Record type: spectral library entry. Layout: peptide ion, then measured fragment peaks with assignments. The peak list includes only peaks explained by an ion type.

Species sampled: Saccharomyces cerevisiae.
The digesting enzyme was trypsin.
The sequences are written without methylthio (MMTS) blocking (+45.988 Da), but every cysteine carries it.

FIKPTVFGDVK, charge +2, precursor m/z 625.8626
120.081 21% imm(F)
129.103 100% y1-H2O
130.087 7% y1-NH3
147.114 14% y1
233.166 24% a2
246.182 15% y2
261.161 3% b2
298.177 2% int PTV
418.232 4% y4
495.785 3% y9++
565.300 6% y5
617.293 9% int PTVFGD
686.422 4% b6
765.416 3% y7
844.455 3% y8-H2O
862.472 32% y8
990.569 5% y9
Assignment confidence: 0.99